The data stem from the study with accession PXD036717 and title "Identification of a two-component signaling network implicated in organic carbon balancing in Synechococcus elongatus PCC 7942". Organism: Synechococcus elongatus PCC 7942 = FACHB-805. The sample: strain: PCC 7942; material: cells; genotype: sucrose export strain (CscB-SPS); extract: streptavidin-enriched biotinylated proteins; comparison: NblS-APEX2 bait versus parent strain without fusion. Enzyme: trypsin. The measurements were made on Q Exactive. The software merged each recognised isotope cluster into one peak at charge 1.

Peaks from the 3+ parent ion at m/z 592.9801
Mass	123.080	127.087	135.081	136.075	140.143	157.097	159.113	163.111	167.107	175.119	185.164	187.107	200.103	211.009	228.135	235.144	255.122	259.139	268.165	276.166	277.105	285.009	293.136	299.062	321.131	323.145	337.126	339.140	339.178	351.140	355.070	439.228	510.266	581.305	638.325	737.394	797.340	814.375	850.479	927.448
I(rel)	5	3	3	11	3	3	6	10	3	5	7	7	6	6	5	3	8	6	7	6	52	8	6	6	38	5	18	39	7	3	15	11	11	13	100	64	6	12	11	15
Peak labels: y1 175.119; y2 276.166; y3 439.228; y4 510.266; y5 581.305; y6 638.325; y7 737.394; y8 850.479; b2 187.107; b8 814.375; b9 927.448; y2-NH3 259.139; b3-H2O 268.165; b8-NH3 797.340; a2 159.113; internal-VG 157.097; internal-GAA 200.103; internal-VQ 228.135; Y immonium 136.075
What it could be: {"VSVQDNGNLLVGAAYTR": 0.99}
Error: +1.0 ppm | Bond coverage: 10 of 16 | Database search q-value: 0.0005 | Organism: Synechococcus elongatus